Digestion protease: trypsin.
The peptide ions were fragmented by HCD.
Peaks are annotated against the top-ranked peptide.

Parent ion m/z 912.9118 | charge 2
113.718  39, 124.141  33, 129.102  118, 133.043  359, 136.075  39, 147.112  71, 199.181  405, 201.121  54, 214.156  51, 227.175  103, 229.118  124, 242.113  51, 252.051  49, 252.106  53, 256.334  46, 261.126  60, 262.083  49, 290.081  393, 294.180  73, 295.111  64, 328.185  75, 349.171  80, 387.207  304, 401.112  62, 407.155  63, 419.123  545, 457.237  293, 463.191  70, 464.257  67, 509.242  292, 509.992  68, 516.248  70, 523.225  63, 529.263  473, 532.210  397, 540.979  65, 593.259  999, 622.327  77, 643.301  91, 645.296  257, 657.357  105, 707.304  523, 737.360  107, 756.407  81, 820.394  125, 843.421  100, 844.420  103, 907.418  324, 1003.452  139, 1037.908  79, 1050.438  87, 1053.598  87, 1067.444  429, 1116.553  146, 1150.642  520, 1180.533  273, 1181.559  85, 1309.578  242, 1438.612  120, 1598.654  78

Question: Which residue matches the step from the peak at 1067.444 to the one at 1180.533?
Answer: The distance between the peaks is 113.089, which fits the residue mass of leucine or isoleucine (L/I), 113.084.

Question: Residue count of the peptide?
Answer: The peptide is 15 residues long.

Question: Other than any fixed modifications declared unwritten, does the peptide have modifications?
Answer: Yes. Modification entry: carbamidomethylation on C3, carbamidomethylation on C7 and oxidation on M12.

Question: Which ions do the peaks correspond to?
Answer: 129.102 y1-H2O, 133.043 Imm-C(cam), 147.112 y1, 199.181 a2, 201.121 int. SL, 227.175 b2, 290.081 int. C[Carbamidomethyl]E, 349.171 y3, 387.207 b3, 401.112 int. C[Carbamidomethyl]EE-H2O, 419.123 int. C[Carbamidomethyl]EE, 516.248 b4, 529.263 y5-CH4SO, 532.210 int. LC[Carbamidomethyl]EE, 593.259 y5, 643.301 y6-CH4SO, 645.296 b5, 707.304 y6, 820.394 y7, 843.421 y8-CH4SO, 844.420 y8-CH4SO isotope, 907.418 y8, 1003.452 y9-CH4SO, 1067.444 y9, 1180.533 y10, 1309.578 y11, 1438.612 y12, 1598.654 y13

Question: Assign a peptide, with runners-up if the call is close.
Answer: LLC[Carbamidomethyl]EELC[Carbamidomethyl]SLNPM[Oxidation]SDK (confidence 99%)

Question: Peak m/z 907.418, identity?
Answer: The ion y8 accounts for m/z 907.418: the last 8 residues (SLNPMSDK), charge 1+.

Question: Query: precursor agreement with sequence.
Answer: We calculate m/z 912.9125, so the error is -0.7 ppm.

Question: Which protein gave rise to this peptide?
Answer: DIS3-like exonuclease 2 (DIS3L2, Q8IYB7), residues 447 to 461.